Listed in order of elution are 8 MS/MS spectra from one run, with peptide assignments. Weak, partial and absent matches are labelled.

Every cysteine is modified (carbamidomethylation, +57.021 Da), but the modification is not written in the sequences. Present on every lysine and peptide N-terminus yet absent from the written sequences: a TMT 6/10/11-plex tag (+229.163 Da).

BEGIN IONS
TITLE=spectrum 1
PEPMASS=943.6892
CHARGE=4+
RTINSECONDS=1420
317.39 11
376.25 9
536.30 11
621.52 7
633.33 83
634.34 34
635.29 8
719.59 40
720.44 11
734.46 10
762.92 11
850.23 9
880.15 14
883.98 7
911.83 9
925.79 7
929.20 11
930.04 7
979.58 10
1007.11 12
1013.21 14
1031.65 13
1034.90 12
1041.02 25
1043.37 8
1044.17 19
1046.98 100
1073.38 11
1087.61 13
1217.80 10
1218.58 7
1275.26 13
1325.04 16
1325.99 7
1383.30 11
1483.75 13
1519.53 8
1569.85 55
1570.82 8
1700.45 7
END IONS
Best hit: NRPEPSCN(+0.98)GPVSSSSATQSSSSDVDSDATPCK isolated at M+1 [45%] or NRPEPSCNGPVSSSSATQSSSSDVDSDATPCK isolated at M+2 [20%] or NRPEPSCNGPVSSSSATQ(+0.98)SSSSDVDSDATPCK isolated at M+1 [10%] or N(+0.98)RPEPSCNGPVSSSSATQSSSSDVDSDATPCK isolated at M+1 [10%]
From protein: Terminal nucleotidyltransferase 4B (TENT4B, Q8NDF8) | Position in protein: 436-467
Matched peaks for the leading candidate:
| m/z | ion |
|---|---|
| 376.25 | y1 |
| 536.30 | y2 |
| 633.33 | y3 |
| 317.39 | y3++ |
| 734.46 | y4 |
| 719.59 | b11++ |
| 850.23 | b14++ |
| 929.20 | b16++ |
| 1044.17 | b18++ |
| 1087.61 | b19++ |
| 1217.80 | b22++ |
| 1325.04 | b24++ |
| 1483.75 | b27++ |
| 1519.53 | b28++ |
| 1569.85 | b29++ |
| 1034.90 | b18-H2O++ |
| 634.34 | y3 M+1 |

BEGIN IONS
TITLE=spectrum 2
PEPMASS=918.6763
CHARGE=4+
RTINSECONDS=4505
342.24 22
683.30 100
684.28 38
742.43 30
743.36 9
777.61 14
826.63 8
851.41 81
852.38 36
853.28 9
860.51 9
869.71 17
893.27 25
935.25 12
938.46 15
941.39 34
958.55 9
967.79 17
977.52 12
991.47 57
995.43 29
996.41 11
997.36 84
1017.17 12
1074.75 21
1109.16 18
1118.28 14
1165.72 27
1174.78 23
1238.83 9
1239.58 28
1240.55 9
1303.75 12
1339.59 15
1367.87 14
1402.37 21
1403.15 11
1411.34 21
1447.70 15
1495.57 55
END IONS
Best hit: QVLTAPGSAGQPRS(+79.97)EDEDSLEEAGSPAPGPCPR [55%] or QVLTAPGS(+79.97)AGQPRSEDEDSLEEAGSPAPGPCPR [15%] or QVLTAPGSAGQPRSEDEDS(+79.97)LEEAGSPAPGPCPR [10%]
Matched peaks for the leading candidate:
| m/z | ion |
|---|---|
| 683.30 | y6 |
| 342.24 | y6++ |
| 851.41 | y8 |
| 938.46 | y9 |
| 995.43 | y10 |
| 742.43 | b5 |
| 1017.17 | b17++ |
| 1074.75 | b18++ |
| 1118.28 | b19++ |
| 1174.78 | b20++ |
| 1303.75 | b22++ |
| 1367.87 | b24++ |
| 1411.34 | b25++ |
| 1495.57 | b27++ |
| 1109.16 | b19-H2O++ |
| 1165.72 | b20-H2O++ |
| 977.52 | y28+++ or y10-H2O |
| 1339.59 | b23++ or y26-H3PO4++ |
| 684.28 | y6 M+1 |
| 743.36 | b5 M+1 |
| 852.38 | y8 M+1 |
| 996.41 | y10 M+1 |

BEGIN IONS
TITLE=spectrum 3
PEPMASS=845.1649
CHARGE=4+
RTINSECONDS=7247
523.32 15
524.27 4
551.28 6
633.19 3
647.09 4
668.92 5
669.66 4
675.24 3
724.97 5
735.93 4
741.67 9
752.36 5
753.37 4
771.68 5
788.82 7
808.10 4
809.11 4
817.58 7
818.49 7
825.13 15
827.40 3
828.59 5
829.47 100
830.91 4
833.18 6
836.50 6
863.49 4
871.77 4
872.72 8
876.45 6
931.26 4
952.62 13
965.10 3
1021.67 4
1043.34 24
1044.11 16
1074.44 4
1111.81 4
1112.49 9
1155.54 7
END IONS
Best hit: ASYPCM(+15.99)SLHGGIDQYDRDSIINDFK isolated at M+1 [90%]
PTMs: oxidation on M6 | Chemical formula: C141[13C]8H228N36[15N]2O47S2 | Theoretical neutral mass: 3375.6270 Da | From protein: Probable ATP-dependent RNA helicase DDX46 (DDX46, Q7L014) | Position in protein: 642-666 | Order taken from the database: A1-Y3, P4-L8, G10-I21, N22-D23, F24-K25
Matched peaks:
| m/z | ion |
|---|---|
| 523.32 | y2 |
| 752.36 | y4 |
| 1043.34 | y16++ |
| 741.67 | y17+++ |
| 551.28 | b3 |
| 1155.54 | b8 |
| 524.27 | y2 M+1 |

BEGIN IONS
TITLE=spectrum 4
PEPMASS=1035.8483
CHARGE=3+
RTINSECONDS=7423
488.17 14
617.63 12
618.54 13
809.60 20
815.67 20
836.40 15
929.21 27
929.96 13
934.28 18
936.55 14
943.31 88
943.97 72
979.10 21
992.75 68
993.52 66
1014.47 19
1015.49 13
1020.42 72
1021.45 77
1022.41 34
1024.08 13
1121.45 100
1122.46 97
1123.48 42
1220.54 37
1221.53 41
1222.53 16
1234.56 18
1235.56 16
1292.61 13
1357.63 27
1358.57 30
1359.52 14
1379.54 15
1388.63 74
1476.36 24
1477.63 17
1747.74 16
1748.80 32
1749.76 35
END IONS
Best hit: TPTSASSMLELETGLHVTPSPSESSSSR isolated at M+1 [90%]
PTMs: only the fixed ones | Chemical formula: C126[13C]4H215N34[15N]O50S | Theoretical neutral mass: 3103.5182 Da | From protein: Phosphatidylinositide phosphatase SAC2 (INPP5F, Q9Y2H2) | Position in protein: 1039-1066 | Order taken from the database: T1-E10, L11-L15, P19-S20, P21-R28
Matched peaks:
| m/z | ion |
|---|---|
| 836.40 | y8 |
| 1020.42 | y10 |
| 1121.45 | y11 |
| 1220.54 | y12 |
| 1357.63 | y13 |
| 1234.56 | b10 |
| 1747.74 | b15 |
| 943.31 | b16++ |
| 992.75 | b17++ |
| 1235.56 | b10 M+1 |

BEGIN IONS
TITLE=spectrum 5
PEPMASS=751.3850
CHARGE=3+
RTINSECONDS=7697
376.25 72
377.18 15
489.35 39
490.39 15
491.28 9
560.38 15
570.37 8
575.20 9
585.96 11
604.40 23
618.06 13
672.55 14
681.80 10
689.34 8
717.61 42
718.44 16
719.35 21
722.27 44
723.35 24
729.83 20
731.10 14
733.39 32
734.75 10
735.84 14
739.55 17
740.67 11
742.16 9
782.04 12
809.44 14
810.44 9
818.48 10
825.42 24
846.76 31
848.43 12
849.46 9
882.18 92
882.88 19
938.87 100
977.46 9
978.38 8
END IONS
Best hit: DMVAAMEQEQAEEALK isolated at M+1 [99%]
PTMs: only the fixed ones | Chemical formula: C89[13C]8H161N21[15N]2O33S2 | Theoretical neutral mass: 2250.1278 Da | From protein: Selenocysteine insertion sequence-binding protein 2-like (SECISBP2L, Q93073) | Position in protein: 820-835 | Order taken from the database: D1-V3, A4-M6, Q8-E9
Matched peaks:
| m/z | ion |
|---|---|
| 376.25 | y1 |
| 489.35 | y2 |
| 560.38 | y3 |
| 818.48 | y5 |
| 575.20 | b3 |
| 848.43 | b6 |
| 977.46 | b7 |
| 618.06 | b9++ |
| 681.80 | b10++ |
| 717.61 | b11++ |
| 782.04 | b12++ |
| 846.76 | b13++ |
| 882.18 | b14++ |
| 938.87 | b15++ |
| 689.34 | y4 or a5 |
| 377.18 | y1 M+1 |
| 490.39 | y2 M+1 |
| 849.46 | b6 M+1 |

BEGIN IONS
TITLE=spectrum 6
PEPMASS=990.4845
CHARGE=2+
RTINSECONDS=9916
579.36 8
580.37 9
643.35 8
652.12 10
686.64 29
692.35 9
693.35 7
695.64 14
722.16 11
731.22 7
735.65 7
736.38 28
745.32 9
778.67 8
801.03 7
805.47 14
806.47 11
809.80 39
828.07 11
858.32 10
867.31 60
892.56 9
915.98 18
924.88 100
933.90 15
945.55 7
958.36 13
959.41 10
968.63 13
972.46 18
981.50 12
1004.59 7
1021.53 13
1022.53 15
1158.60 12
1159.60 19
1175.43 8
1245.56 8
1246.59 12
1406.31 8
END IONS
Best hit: WYLLSEHSGSVEDDI isolated at M+1 [99%]
PTMs: only the fixed ones | Chemical formula: C86[13C]4H132N19[15N]O30 | Theoretical neutral mass: 1977.9523 Da | From protein: Ankyrin repeat and SOCS box protein 6 (ASB6, Q9NWX5) | Position in protein: 407-421 | Order taken from the database: W1-Y2, G9-E12
Matched peaks:
| m/z | ion |
|---|---|
| 958.36 | y9 |
| 579.36 | b2 |
| 692.35 | b3 |
| 805.47 | b4 |
| 892.56 | b5 |
| 1021.53 | b6 |
| 1158.60 | b7 |
| 1245.56 | b8 |
| 809.80 | b12++ |
| 867.31 | b13++ |
| 924.88 | b14++ |
| 1004.59 | b6-NH3 |

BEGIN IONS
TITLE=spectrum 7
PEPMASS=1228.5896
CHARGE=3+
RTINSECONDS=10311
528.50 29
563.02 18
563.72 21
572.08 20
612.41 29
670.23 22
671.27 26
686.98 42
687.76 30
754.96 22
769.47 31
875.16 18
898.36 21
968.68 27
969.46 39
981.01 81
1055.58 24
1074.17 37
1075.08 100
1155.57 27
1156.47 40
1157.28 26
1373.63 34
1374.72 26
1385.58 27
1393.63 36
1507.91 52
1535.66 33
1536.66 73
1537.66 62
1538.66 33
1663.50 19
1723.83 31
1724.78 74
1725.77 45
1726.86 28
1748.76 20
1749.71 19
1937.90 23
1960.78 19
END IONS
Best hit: TLCNHEASVMYPNPDPLETQTGVLDFYGQR isolated at M+2 [55%] or TLCNHEASVMYPNPDPLETQ(+0.98)TGVLDFYGQR isolated at M+1 [20%] or TLCN(+0.98)HEASVMYPNPDPLETQTGVLDFYGQR isolated at M+1 [5%]
From protein: Trafficking protein particle complex subunit 11 (TRAPPC11, Q7Z392) | Position in protein: 366-395
Matched peaks for the leading candidate:
| m/z | ion |
|---|---|
| 670.23 | y5 |
| 898.36 | y7 |
| 1155.57 | y10 |
| 1723.83 | y15 |
| 968.68 | y17++ |
| 1074.17 | y19++ |
| 1055.58 | b7 |
| 528.50 | b7++ |
| 572.08 | b8++ |
| 686.98 | b10++ |
| 1535.66 | b11 |
| 612.41 | b9-H2O++ |

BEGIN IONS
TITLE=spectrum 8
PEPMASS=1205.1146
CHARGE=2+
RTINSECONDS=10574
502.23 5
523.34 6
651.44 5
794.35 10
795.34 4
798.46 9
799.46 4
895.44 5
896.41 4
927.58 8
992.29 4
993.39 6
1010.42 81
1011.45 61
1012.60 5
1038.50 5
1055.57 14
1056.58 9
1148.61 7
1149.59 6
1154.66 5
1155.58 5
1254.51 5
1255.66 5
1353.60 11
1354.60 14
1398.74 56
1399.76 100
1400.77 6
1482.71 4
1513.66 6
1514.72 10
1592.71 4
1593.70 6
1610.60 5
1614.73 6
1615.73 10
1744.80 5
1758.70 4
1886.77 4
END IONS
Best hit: SANYETDPFVQEFQFK isolated at M+1 [98%]
PTMs: only the fixed ones | Chemical formula: C106[13C]8H164N22[15N]2O33 | Theoretical neutral mass: 2407.2102 Da | From protein: Protein argonaute-3 (AGO3, Q9H9G7) | Position in protein: 386-401 | Order taken from the database: S1-N3, Y4-E5, P8-F9, F13-Q14, F15-K16
Matched peaks:
| m/z | ion |
|---|---|
| 523.34 | y2 |
| 798.46 | y4 |
| 927.58 | y5 |
| 1055.57 | y6 |
| 1154.66 | y7 |
| 1398.74 | y9 |
| 1513.66 | y10 |
| 1614.73 | y11 |
| 502.23 | b3 |
| 794.35 | b5 |
| 895.44 | b6 |
| 1010.42 | b7 |
| 1254.51 | b9 |
| 1353.60 | b10 |
| 1610.60 | b12 |
| 1038.50 | y6-NH3 |
| 992.29 | b7-H2O |
| 993.39 | b7-NH3 |
| 1592.71 | b12-H2O |
| 1593.70 | b12-NH3 |
| 795.34 | b5 M+1 |
| 799.46 | y4 M+1 |
| 1011.45 | b7 M+1 |
| 1056.58 | y6 M+1 |
| 1255.66 | b9 M+1 |

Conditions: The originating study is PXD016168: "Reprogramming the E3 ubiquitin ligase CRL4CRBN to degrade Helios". Sample species: Homo sapiens. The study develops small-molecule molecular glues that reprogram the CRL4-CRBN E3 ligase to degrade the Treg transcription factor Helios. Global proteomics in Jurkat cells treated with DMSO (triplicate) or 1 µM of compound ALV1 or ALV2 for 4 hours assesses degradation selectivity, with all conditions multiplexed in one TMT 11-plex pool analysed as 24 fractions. Proteins were subjected to digestion with trypsin. Peptides were fragmented with CID and the spectra were recorded on Orbitrap Fusion Lumos. Fragment masses are of low resolution, good to about 0.5 m/z.